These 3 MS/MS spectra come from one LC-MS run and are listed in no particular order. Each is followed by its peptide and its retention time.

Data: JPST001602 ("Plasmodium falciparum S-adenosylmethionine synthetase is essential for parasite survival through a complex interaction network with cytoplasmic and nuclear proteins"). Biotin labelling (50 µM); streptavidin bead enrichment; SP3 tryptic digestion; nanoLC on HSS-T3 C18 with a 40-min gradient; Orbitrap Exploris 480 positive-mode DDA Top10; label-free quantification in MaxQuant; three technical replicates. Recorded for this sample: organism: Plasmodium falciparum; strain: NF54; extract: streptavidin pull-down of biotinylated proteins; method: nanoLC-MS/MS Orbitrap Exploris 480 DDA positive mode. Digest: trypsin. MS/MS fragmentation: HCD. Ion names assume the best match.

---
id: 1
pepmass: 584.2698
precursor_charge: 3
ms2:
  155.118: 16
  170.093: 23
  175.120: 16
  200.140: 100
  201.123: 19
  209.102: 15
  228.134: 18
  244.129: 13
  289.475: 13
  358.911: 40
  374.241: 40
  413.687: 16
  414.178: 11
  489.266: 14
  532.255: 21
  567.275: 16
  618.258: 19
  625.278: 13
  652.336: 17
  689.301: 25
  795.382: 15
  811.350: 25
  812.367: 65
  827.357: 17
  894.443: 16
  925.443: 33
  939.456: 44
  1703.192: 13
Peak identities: [(374.241, "y3+"), (413.687, "b7++"), (489.266, "y4+"), (567.275, "y9++"), (618.258, "b5+"), (652.336, "y5+"), (689.301, "b6+"), (812.367, "y6+"), (925.443, "y7+")]
First choice: KNMEDAHIC(+57.02)YN(+0.98)NLK, 95%
tR = 19.4 min

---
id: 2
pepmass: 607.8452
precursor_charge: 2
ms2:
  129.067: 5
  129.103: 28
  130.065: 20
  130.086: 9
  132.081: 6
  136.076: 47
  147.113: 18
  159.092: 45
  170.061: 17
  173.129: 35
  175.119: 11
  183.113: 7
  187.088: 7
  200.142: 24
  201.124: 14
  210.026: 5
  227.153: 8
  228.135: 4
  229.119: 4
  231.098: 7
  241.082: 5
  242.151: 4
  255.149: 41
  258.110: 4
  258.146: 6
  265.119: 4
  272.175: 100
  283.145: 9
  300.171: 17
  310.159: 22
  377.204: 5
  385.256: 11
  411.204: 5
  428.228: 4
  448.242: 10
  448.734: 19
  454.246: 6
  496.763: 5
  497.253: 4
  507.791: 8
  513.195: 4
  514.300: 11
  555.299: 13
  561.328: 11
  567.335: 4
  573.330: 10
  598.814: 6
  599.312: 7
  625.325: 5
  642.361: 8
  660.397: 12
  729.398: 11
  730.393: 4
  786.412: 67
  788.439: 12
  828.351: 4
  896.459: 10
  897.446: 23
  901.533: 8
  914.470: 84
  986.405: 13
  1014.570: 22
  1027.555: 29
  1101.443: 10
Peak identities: [(129.103, "y1-H2O+"), (130.086, "y1-NH3+"), (147.113, "y1+"), (173.129, "a2+"), (183.113, "b2-H2O+"), (201.124, "b2+"), (258.146, "y2-H2O+"), (377.204, "y3+"), (448.242, "y4+"), (507.791, "y7++"), (555.299, "b3+"), (561.328, "y5+"), (660.397, "y6+"), (1014.570, "y7+")]
First choice: TVK(+226.08)VIATEK, 90%
tR = 25.2 min

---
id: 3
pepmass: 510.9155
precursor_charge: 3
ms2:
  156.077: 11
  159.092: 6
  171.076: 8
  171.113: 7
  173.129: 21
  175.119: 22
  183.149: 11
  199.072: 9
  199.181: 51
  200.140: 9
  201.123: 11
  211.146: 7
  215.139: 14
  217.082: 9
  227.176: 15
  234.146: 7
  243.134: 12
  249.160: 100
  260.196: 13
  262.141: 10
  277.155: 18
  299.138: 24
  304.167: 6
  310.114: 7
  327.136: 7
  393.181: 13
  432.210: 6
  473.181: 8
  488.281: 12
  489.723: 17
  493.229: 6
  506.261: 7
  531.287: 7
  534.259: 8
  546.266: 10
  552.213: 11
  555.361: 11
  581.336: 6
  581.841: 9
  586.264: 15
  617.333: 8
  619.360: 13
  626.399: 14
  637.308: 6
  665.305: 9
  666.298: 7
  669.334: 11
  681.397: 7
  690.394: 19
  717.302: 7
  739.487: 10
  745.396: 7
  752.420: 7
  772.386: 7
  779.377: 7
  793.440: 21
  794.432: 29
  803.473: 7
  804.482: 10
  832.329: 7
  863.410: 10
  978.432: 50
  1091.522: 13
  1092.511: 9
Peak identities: [(249.160, "a2+"), (262.141, "y2+"), (277.155, "b2+"), (310.114, "internal N(+0.98)GH"), (393.181, "y3+"), (432.210, "y7++"), (473.181, "internal N(+0.98)GHY"), (489.723, "y8++"), (506.261, "y4+"), (546.266, "y9++"), (669.334, "y5+"), (863.410, "y7+"), (978.432, "y8+"), (1091.522, "y9+")]
First choice: LYYLN(+0.98)GHYLMDK, 99%
tR = 30.8 min